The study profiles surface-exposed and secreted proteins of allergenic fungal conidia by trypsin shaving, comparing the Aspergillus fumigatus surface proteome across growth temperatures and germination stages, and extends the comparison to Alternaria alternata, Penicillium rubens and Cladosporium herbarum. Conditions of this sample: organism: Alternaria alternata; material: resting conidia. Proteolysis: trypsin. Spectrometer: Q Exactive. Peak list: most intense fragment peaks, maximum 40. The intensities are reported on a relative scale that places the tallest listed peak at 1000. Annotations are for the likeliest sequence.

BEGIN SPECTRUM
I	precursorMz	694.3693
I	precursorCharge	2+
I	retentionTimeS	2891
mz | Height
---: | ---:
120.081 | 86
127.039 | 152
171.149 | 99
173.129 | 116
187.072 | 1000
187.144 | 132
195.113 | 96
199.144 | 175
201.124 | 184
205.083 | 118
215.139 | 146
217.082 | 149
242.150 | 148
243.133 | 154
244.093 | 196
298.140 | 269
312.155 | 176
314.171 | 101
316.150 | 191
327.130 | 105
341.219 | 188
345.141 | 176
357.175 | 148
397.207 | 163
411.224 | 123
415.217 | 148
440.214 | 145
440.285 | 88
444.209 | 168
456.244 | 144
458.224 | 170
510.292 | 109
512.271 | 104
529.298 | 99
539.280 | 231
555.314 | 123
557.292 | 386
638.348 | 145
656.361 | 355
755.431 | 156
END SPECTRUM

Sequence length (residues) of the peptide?
It has 14 residues.

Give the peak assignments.
y(2) +EG = 205.083 | b(2) +VT = 201.124 | b(3) +D = 316.150 | b(5) +GA = 444.209 | b(6) +L = 557.292 | b(7) +V = 656.361 | b(8) +V = 755.431 | y(2)-18 = 187.072 | b(3)-18 = 298.140 | b(6)-18 = 539.280 | b(7)-18 = 638.348 | a(2) = 173.129 | a(6) = 529.298 | internal VV-28 = 171.149 | internal TI-28 = 187.144 | internal VV = 199.144 | internal TI = 215.139 | internal TD = 217.082 | internal GAL = 242.150 | internal IE = 243.133 | internal DGA = 244.093 | internal VVD = 314.171 | internal GALV = 341.219 | internal TDGA = 345.141 | internal DGAL = 357.175 | internal VVDT = 415.217

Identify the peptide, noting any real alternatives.
  VTDGALVVVDTIEG (prob. 99%)

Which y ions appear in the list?
y2.

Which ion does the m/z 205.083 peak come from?
Ion: y(2). m/z: 205.083. Corresponds to the last 2 residues (EG), charge 1+.